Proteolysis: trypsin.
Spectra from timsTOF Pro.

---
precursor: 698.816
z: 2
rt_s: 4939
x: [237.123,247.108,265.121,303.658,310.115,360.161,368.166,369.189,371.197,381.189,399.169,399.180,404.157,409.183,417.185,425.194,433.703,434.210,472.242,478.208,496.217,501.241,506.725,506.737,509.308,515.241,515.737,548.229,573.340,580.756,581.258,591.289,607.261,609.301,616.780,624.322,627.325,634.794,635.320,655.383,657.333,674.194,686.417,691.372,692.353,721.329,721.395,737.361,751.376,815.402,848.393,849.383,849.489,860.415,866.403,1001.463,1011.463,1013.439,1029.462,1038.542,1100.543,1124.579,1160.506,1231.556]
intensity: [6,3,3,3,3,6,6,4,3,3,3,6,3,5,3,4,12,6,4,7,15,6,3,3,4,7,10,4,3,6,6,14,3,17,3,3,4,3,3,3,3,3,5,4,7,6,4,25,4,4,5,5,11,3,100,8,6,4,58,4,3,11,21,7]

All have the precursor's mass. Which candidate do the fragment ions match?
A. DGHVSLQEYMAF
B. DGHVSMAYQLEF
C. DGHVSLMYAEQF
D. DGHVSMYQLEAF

DGHVSLQEYMAF, labeled A.

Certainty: 0.99
Labelled peaks: 237.123 y2 | 368.166 y3 | 310.115 b3 | 409.183 b4 | 496.217 b5 | 609.301 b6 | 737.361 b7 | 369.189 b7^2 | 866.403 b8 | 433.703 b8^2 | 1029.462 b9 | 515.241 b9^2 | 1160.506 b10 | 580.756 b10^2 | 1231.556 b11 | 478.208 b5-H2O | 591.289 b6-H2O | 848.393 b8-H2O | 849.383 b8-NH3 | 425.194 b8-NH3^2 | 1011.463 b9-H2O | 506.725 b9-NH3^2 | 607.261 b11-H2O^2 | 381.189 a4 | 581.258 b10^2+i